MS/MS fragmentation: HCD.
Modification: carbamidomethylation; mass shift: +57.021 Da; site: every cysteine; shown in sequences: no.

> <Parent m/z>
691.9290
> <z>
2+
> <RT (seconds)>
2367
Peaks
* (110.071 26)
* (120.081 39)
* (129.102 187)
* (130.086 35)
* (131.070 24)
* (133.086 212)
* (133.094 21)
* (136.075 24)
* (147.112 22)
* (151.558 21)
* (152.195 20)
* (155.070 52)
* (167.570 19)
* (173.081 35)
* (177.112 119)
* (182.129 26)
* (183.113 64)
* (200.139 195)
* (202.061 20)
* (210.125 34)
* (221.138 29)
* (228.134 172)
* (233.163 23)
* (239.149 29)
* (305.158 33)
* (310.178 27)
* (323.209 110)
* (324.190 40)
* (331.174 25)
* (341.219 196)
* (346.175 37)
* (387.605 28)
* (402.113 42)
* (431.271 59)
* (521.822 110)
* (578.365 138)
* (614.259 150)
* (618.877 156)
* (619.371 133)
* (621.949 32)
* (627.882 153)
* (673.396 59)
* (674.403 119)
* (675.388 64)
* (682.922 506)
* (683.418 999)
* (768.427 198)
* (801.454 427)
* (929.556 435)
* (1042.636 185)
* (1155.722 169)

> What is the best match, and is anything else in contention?
QVLIKQEIQRK [high, 99%]

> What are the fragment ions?
129.10  y1-18
130.09  y1-17
147.11  y1
200.14  a2
210.13  b2-18
228.13  b2
323.21  b3-18
324.19  b3-17
341.22  b3
431.27  y3
521.82  y8(2+)
578.37  y9(2+)
618.88  b10(2+)
673.40  y5
682.92  parent-18(2+)
683.42  parent-17(2+)
801.45  y6
929.56  y7
1042.64  y8
1155.72  y9

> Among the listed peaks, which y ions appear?
y1, y3, y5, y6, y7, y8 and y9.